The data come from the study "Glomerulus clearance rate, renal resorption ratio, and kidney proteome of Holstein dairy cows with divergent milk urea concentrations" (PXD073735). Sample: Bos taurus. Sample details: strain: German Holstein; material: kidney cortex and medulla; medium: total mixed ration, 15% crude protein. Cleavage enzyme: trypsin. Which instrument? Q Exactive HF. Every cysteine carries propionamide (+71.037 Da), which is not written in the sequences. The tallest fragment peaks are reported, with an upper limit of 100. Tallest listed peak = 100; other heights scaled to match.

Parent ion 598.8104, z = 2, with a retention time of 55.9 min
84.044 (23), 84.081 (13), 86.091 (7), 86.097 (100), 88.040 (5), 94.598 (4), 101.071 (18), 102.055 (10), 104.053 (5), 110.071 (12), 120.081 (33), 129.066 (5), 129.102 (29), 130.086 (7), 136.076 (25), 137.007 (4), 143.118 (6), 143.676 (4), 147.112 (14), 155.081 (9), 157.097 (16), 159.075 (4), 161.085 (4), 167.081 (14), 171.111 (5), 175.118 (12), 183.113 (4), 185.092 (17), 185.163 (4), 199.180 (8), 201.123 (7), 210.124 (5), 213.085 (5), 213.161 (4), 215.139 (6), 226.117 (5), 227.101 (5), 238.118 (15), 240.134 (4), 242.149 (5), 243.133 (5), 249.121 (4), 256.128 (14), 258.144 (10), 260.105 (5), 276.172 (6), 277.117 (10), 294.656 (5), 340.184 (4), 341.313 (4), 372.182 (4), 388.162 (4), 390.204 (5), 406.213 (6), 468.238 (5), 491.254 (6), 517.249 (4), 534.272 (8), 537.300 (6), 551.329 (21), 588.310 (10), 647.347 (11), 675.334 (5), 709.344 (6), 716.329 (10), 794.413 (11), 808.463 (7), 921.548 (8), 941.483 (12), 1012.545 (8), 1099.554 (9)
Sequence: PSAFFLQMQK - very high, 99%
Matched intensity: 58% | Cleavages seen: 8 of 9 | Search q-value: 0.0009 | Protein's organism: Bos taurus | Order not fixed by the main ion series: M8-Q9
What each peak is:
| m/z | ion |
|---|---|
| 84.044 | imm Q-NH3 |
| 84.081 | imm K-NH3 |
| 86.097 | imm L/I |
| 101.071 | imm Q |
| 104.053 | imm M |
| 120.081 | imm F |
| 129.102 | y1-H2O |
| 130.086 | y1-NH3 |
| 147.112 | y1 |
| 157.097 | a2 |
| 159.075 | internal-SA |
| 167.081 | b2-H2O |
| 185.092 | b2 |
| 238.118 | b3-H2O |
| 242.149 | internal-LQ |
| 256.128 | b3 |
| 258.144 | y2-NH3 |
| 260.105 | internal-QM |
| 388.162 | internal-QMQ |
| 406.213 | y3 |
| 517.249 | y4-NH3 |
| 534.272 | y4 |
| 647.347 | y5 |
| 794.413 | y6 |
| 941.483 | y7 |
| 1012.545 | y8 |
| 1099.554 | y9 |